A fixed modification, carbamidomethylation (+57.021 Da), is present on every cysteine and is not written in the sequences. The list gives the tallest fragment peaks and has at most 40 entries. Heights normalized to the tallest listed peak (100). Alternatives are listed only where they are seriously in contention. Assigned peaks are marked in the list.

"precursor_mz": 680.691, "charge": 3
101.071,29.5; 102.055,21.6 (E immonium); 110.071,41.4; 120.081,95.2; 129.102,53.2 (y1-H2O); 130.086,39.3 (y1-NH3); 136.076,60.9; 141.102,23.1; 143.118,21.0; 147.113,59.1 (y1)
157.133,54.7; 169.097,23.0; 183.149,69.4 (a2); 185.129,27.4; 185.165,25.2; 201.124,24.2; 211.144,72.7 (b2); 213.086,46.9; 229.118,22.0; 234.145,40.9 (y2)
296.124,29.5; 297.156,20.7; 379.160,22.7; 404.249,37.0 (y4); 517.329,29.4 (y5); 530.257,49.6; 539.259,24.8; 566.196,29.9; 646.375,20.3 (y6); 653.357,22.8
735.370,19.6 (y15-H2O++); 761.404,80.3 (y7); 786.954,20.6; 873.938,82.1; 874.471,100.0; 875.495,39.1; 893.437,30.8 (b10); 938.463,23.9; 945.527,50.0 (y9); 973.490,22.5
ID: PIIGN[+0.9840]GGAPDTTALDELGLSK (0.90)
Bonds covered: 9 of 20; Protein's organism: Homo sapiens; Order not fixed by the main ion series: P1-I2, I3-D10, A13-L14, G18-L19

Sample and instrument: The sample was prepared from Homo sapiens. Conditions of this sample: method: Q Exactive, LC-MS/MS. Peptides were fragmented with HCD.